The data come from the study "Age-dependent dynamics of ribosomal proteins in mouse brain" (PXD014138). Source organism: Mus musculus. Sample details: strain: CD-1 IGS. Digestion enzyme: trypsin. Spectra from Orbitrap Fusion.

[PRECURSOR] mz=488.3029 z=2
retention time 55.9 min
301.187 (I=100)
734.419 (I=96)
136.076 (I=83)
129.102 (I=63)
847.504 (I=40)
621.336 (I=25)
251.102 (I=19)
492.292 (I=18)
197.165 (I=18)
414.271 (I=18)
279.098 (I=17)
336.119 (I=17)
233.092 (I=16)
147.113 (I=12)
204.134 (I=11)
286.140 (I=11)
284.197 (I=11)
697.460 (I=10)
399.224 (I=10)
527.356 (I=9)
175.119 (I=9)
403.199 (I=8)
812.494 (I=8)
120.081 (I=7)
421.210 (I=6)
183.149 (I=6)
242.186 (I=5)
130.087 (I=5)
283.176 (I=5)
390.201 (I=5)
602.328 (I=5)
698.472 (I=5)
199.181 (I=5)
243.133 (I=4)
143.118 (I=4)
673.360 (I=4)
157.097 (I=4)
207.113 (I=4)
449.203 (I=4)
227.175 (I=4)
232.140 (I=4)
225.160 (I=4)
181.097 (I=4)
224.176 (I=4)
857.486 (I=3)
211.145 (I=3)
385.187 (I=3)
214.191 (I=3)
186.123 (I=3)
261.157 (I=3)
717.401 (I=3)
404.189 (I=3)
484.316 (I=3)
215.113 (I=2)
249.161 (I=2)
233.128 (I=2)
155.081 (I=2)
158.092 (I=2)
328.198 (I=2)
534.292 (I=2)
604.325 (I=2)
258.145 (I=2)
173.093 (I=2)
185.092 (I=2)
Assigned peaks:
  120.081 imm F
  158.092 y1-NH3
  175.119 y1
  214.191 a2
  215.113 y2-NH3
  224.176 b2-H2O
  225.160 b2-NH3
  232.140 y2
  242.186 b2
  328.198 y3-NH3
  390.201 internal LEF
  484.316 b4
  492.292 y4
  621.336 y5
  734.419 y6
  847.504 y7
Candidate: KILEFLGR [99%]
Modifications: none
Chemical formula: C46H78N12O11
Theoretical neutral mass: 974.5913 Da
Precursor mass error: -0.1 ppm
Bonds covered: 6 of 7
Observed mass: 974.591 Da
Residues the ladder does not order: F5-L6
Another precursor seems to contribute: YDGIILPGK (2+, m/z 488.28): y1 147.113, y2 204.134, b2 279.098, y3 301.187, b3 336.119, y4 414.271, b4 449.203, y5 527.356, y7 697.460